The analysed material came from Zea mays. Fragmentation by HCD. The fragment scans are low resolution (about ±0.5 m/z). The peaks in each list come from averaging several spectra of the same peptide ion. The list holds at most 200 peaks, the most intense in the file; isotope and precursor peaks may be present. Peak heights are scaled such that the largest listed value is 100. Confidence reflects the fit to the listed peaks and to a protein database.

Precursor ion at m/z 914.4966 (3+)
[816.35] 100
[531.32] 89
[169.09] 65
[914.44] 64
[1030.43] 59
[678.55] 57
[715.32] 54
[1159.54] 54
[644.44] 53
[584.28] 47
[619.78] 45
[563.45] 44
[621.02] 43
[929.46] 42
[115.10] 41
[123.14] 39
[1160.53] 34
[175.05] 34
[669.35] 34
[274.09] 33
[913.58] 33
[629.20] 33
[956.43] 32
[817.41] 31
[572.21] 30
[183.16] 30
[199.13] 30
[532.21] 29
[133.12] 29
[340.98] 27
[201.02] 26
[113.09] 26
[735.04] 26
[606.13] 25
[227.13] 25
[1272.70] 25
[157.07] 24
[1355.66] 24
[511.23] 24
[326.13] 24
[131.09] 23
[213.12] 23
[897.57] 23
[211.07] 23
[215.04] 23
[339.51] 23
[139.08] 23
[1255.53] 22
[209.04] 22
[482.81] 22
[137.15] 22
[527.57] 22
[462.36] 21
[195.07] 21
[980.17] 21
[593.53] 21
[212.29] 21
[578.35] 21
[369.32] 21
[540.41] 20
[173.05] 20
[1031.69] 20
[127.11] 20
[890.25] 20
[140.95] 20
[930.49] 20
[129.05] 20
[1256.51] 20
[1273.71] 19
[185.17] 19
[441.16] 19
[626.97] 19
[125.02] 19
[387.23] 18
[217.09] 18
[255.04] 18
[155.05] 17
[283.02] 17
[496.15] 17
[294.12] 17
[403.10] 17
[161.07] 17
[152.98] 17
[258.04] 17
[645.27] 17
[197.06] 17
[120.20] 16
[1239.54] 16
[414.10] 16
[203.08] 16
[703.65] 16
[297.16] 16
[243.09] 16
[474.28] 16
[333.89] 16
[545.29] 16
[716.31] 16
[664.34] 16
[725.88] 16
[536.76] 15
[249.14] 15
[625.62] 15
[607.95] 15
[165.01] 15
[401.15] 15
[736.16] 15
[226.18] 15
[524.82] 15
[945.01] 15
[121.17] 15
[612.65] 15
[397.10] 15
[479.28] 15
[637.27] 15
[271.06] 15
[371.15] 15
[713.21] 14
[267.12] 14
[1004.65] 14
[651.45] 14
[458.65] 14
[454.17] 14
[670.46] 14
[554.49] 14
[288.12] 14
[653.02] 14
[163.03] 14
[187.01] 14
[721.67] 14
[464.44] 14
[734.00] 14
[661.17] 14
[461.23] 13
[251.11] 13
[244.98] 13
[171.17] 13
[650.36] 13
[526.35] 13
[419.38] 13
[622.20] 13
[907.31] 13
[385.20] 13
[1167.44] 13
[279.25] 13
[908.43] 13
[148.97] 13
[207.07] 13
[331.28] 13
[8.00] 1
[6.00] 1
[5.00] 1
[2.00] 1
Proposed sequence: ISGSLHM[+15.9949]TIQ[+0.9840]TAVLIETLTALGAEVR
Confidence: 0.99
Modified residues: oxidation on M7 and deamidation on Q10 | Formula: C119H205N31O40S | Explained intensity: 28% | Bond coverage: 17 of 25 | Stretches of unproven order: I1-S2, S4-I9, Q10-A12
Ion assignments: [(157.07, "y1-H2O"), (175.05, "y1"), (201.02, "b2"), (258.04, "b3"), (274.09, "y2"), (403.10, "y3"), (474.28, "y4"), (531.32, "y5"), (532.21, "y5 isotope"), (629.20, "b12(2+)"), (644.44, "y6"), (645.27, "y6 isotope"), (678.55, "b13(2+)"), (715.32, "y7"), (716.31, "y7 isotope"), (816.35, "y8"), (817.41, "y8 isotope"), (929.46, "y9"), (930.49, "y9 isotope"), (956.43, "b9"), (1030.43, "y10"), (1159.54, "y11"), (1160.53, "y11 isotope"), (1239.54, "b12-H2O"), (1272.70, "y12"), (1273.71, "y12 isotope")]